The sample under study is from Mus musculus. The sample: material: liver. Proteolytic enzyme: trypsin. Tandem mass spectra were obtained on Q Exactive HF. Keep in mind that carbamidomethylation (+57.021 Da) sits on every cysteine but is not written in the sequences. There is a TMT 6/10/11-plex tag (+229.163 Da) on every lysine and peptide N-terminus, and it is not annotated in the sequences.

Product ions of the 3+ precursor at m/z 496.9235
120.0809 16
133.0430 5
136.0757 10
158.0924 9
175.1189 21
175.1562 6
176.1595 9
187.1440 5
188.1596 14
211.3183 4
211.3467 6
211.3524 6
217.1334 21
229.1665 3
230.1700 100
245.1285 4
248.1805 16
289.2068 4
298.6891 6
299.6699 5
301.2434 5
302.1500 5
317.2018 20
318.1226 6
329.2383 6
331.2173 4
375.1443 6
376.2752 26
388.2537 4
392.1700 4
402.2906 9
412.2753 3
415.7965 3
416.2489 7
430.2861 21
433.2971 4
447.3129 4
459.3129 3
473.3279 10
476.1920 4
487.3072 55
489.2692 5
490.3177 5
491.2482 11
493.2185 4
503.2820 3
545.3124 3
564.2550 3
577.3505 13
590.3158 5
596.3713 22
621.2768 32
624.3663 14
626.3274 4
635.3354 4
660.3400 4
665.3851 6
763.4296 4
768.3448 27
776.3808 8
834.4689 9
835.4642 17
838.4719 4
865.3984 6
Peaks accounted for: 120.0809: imm(F); 133.0430: imm(C(cam)); 158.0924: y1-NH3; 175.1189: y1; 217.1334: internal PF-CO; 230.1700: intact tag; 245.1285: internal PF; 289.2068: a1; 302.1500: internal PFG; 317.2018: b1; 318.1226: y2-NH3; 375.1443: y3-NH3; 392.1700: y3; 402.2906: a2; 412.2753: b2-H2O; 430.2861: b2; 459.3129: a3; 476.1920: y4-NH3; 487.3072: b3; 491.2482: parent-NH3^3; 493.2185: y4; 564.2550: y5; 596.3713: a4; 621.2768: y6; 624.3663: b4; 768.3448: y7; 865.3984: y8
Ranking: {"SLGHPFGATGCR": "very high"}
PTMs: only the fixed ones
Error: -1.3 ppm
Explained intensity: 63%
Backbone bonds with an ion: 10 of 11
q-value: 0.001
Precursor neutral mass: 1487.749 Da
Order not shown by the fragments: G10-C11